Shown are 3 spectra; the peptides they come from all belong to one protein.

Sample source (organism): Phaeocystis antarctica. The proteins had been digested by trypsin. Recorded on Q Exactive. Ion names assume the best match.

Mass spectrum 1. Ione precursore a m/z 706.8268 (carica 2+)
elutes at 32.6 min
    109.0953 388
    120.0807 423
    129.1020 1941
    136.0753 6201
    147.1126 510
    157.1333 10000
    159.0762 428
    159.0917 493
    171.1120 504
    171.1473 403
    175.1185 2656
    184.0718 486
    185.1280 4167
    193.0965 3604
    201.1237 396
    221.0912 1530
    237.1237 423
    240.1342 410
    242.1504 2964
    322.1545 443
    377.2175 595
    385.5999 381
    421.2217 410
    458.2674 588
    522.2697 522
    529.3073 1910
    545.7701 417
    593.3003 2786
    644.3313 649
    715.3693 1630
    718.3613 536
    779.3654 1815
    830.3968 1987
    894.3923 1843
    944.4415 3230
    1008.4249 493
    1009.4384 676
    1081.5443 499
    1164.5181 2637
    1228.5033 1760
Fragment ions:
175.1185 y(1)
322.1545 y(2)
421.2217 y(3)
522.2697 y(4)
593.3003 y(5)
779.3654 y(7)
894.3923 y(8)
1008.4249 y(9)
1228.5033 y(11)
185.1280 b(2)
242.1504 b(3)
458.2674 y(4)-CH4SO
529.3073 y(5)-CH4SO
644.3313 y(6)-CH4SO
715.3693 y(7)-CH4SO
830.3968 y(8)-CH4SO
944.4415 y(9)-CH4SO
1164.5181 y(11)-CH4SO
157.1333 a(2)
171.1120 internal-IG
193.0965 internal-GY-CO
201.1237 internal-TV
221.0912 internal-GY
136.0753 immonium Y
Candidate: AIGYNDADATVM[Oxidation]R
P(correct): 0.99

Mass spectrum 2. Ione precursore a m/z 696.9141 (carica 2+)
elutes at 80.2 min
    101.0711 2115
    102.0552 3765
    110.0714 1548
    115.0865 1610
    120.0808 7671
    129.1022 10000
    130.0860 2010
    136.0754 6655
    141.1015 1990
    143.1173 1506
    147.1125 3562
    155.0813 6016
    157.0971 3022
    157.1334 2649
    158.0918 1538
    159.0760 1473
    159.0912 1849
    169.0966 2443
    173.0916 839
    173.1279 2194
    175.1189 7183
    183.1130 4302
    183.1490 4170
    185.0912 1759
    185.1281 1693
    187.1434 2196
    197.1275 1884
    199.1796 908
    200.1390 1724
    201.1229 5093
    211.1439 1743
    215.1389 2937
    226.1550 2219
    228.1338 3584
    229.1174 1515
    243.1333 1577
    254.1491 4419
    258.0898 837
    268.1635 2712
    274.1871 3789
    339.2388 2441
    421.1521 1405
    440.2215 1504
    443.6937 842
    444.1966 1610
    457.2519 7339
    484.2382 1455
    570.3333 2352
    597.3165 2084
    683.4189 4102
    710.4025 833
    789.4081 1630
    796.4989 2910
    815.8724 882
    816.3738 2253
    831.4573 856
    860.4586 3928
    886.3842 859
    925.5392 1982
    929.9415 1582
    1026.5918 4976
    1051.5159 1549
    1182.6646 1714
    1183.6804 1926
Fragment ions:
175.1189 y(1)
457.2519 y(4)
570.3333 y(5)
683.4189 y(6)
796.4989 y(7)
925.5392 y(8)
1026.5918 y(9)
1182.6646 y(11)
211.1439 b(2)
268.1635 b(3)
597.3165 b(6)
710.4025 b(7)
158.0918 y(1)-NH3
440.2215 y(4)-NH3
183.1490 a(2)
254.1491 internal-PGV
484.2382 internal-PGVTE
101.0711 immonium Q
102.0552 immonium E
Candidate: LPGVTEILIPGQR
P(correct): 0.99

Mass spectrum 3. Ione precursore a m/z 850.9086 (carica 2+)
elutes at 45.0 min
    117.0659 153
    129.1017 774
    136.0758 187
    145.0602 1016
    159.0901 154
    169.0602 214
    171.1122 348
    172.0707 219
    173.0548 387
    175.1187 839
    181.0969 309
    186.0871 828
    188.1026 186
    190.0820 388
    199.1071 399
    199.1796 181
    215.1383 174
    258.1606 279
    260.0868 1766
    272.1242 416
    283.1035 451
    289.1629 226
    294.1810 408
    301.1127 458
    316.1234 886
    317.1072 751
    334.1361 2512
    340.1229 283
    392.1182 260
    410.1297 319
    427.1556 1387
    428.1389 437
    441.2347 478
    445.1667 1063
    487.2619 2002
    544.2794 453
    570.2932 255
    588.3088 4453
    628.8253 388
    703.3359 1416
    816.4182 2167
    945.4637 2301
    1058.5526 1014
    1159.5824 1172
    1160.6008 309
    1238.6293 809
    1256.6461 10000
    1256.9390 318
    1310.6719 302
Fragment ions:
175.1187 y(1)
289.1629 y(3)
487.2619 y(5)
588.3088 y(6)
703.3359 y(7)
816.4182 y(8)
945.4637 y(9)
1058.5526 y(10)
1159.5824 y(11)
1256.6461 y(12)
628.8253 y(12) 2+
145.0602 b(2)
260.0868 b(3)
317.1072 b(4)
445.1667 b(5)
570.2932 y(6)-H2O
1238.6293 y(12)-H2O
427.1556 b(5)-H2O
428.1389 b(5)-NH3
117.0659 a(2)
171.1122 internal-PT-CO
173.0548 internal-GD
181.0969 internal-PT-H2O
186.0871 internal-GQ
199.1071 internal-PT
215.1383 internal-TL
301.1127 internal-DGQ
441.2347 internal-PTLE
Candidate: SGDGQPTLEIDTPTGGR
P(correct): 0.99

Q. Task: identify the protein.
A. Uncharacterized protein (PANT1444_LOCUS8448, A0A7S0EI28).

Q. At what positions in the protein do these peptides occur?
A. AIGYNDADATVMR (63-75), SGDGQPTLEIDTPTGGR (101-117), LPGVTEILIPGQR (330-342).

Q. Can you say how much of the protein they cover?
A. Residue count: 43 covered of 501 total (9%).